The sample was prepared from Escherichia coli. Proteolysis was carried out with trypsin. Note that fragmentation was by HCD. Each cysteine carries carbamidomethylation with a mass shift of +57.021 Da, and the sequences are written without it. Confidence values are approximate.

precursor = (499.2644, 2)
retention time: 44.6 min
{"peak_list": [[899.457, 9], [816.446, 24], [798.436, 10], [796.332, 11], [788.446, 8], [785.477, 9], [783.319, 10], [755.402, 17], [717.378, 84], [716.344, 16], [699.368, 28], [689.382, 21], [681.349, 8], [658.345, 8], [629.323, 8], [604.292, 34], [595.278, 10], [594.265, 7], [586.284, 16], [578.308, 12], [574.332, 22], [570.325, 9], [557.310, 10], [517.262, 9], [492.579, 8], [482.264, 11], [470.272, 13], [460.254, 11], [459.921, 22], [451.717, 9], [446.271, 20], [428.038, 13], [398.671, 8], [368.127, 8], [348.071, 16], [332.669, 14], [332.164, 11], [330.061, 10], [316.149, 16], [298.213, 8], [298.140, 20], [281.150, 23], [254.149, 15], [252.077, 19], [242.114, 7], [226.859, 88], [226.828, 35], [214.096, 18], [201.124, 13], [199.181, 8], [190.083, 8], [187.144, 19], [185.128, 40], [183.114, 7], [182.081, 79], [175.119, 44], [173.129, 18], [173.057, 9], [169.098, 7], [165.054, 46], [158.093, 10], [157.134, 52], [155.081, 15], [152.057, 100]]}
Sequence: KSTAESIVY
ID confidence: 0.99
Other possibilities: none
Calculated monoisotopic mass: 996.5128 Da | Backbone bonds with an ion: 5 of 8 | Source protein: Small ribosomal subunit protein uS7 (rpsG, P66607) | Residues: 36-44 | Cleavage: one end was not made by the enzyme
Assignments:
* 717.378 = b7
* 182.081 = y1
* 604.292 = b6
* 699.368 = b7-H2O
* 816.446 = b8
* 281.150 = y2
* 689.382 = a7
* 586.284 = b6-H2O
* 798.436 = b8-H2O
* 517.262 = b5
* 788.446 = a8
* 681.349 = y6